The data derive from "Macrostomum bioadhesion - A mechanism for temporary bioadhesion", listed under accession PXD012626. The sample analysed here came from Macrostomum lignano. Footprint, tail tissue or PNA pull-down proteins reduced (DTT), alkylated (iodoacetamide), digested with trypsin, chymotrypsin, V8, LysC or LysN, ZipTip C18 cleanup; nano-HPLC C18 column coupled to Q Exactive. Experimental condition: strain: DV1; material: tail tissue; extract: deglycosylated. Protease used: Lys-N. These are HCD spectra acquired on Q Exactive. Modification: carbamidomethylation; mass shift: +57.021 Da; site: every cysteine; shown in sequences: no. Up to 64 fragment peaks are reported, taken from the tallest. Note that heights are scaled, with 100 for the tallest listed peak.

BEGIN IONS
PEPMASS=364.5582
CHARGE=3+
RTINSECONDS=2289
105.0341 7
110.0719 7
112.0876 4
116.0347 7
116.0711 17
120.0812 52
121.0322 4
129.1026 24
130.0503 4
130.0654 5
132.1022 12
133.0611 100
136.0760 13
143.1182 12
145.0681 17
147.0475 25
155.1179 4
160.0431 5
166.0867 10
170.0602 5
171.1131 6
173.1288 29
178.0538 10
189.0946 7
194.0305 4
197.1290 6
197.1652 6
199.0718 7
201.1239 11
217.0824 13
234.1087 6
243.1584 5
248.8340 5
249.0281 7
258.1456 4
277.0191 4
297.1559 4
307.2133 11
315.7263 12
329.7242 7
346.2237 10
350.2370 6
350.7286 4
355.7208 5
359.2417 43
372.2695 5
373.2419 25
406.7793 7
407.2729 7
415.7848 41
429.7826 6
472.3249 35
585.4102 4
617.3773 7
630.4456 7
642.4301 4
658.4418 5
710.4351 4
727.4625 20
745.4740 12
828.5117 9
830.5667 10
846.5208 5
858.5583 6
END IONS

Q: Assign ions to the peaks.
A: R-NH3 immonium 112.0876, y1-NH3 116.0347, F immonium 120.0812, y1 133.0611, y2-NH3 217.0824, y2 234.1087, b5 2+ 329.7242, b6 2+ 373.2419, b7 2+ 429.7826, a5 630.4456, b5 658.4418, b6-H2O 727.4625, b6 745.4740, a7 830.5667, b7 858.5583

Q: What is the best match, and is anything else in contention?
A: KIRFLSLTN
Confidence in the match: 0.99

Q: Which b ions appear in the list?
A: b5, b6 and b7.

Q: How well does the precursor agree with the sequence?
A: m/z calculated: 364.5572. Resulting error: +2.6 ppm.